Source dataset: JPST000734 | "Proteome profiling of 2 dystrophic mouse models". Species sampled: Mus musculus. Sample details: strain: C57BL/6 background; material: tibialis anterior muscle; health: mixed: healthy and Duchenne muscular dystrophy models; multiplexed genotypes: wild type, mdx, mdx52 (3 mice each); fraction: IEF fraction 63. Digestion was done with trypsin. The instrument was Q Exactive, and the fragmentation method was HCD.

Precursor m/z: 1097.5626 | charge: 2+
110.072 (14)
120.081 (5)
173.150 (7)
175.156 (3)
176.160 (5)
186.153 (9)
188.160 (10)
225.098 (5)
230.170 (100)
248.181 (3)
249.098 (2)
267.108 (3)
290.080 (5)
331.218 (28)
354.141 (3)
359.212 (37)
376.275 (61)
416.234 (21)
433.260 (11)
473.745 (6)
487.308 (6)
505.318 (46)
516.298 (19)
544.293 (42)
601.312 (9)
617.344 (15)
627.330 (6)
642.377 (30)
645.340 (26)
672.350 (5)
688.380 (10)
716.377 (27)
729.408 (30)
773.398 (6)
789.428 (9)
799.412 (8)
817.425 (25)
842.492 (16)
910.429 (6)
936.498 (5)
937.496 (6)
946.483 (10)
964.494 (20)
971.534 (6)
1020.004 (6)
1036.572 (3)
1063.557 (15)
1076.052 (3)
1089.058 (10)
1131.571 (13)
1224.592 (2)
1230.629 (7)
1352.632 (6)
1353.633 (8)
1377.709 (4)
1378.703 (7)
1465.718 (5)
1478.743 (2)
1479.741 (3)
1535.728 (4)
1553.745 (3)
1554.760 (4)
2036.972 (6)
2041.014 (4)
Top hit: [+229.1629]-EGQTATFVC[+57.0215]ELSHEK[+229.1629] - near certain, 99%
PTMs: a TMT 6/10/11-plex tag on the N-terminus, carbamidomethylation on C9 and a TMT 6/10/11-plex tag on K15 | Monoisotopic mass: 2193.1142 Da | Explained intensity: 87% | Neutral mass: 2193.111 Da
Annotated peaks: [(376.275, "y1"), (505.318, "y2"), (642.377, "y3"), (729.408, "y4"), (842.492, "y5"), (971.534, "y6"), (1131.571, "y7"), (1230.629, "y8"), (1377.709, "y9"), (1478.743, "y10"), (359.212, "b1"), (416.234, "b2"), (544.293, "b3"), (645.340, "b4"), (716.377, "b5"), (817.425, "b6"), (964.494, "b7"), (1063.557, "b8"), (1352.632, "b10"), (1465.718, "b11"), (487.308, "y2-H2O"), (627.330, "b4-H2O"), (799.412, "b6-H2O"), (946.483, "b7-H2O"), (1535.728, "b12-NH3"), (331.218, "a1"), (516.298, "a3"), (617.344, "a4"), (688.380, "a5"), (789.428, "a6"), (936.498, "a7"), (1089.058, "precursor-NH3^2"), (225.098, "internal SH"), (249.098, "internal HE-H2O"), (267.108, "internal HE"), (290.080, "internal C[+57.0215]E"), (354.141, "internal SHE"), (110.072, "imm H"), (120.081, "imm F"), (230.170, "whole tag"), (937.496, "a7 M+1"), (1353.633, "b10 M+1"), (1378.703, "y9 M+1"), (1479.741, "y10 M+1")]